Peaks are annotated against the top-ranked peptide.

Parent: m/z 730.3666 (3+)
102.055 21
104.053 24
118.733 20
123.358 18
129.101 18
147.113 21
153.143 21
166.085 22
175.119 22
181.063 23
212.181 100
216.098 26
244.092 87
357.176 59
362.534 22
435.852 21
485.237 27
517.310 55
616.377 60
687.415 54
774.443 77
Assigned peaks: immonium E = 102.055 | immonium M = 104.053 | y(1) = 175.119 | a(2) = 216.098 | b(2) = 244.092 | b(3) = 357.176 | b(4) = 485.237 | y(4) = 517.310 | y(5) = 616.377 | y(6) = 687.415 | y(7) = 774.443
Best candidate: NELQLLDDQMSQSAVTLQR
ID confidence: probable
PTMs: none | Error: -0.7 ppm | Explained intensity: 64% | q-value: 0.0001 | Protein match: Chromosome partition protein Smc (smc, P51834) | Location: 397-415 | Taxon: Bacillus subtilis | Measured neutral mass: 2188.078 Da | Residues whose order the peaks leave open: N1-E2, L5-Q12, T16-Q18

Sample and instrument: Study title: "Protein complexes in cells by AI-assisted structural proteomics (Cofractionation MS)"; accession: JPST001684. This one is from Bacillus subtilis subsp. subtilis str. 168. Experimental condition: strain: 168. Proteins were proteolysed with trypsin. Spectra from Q Exactive.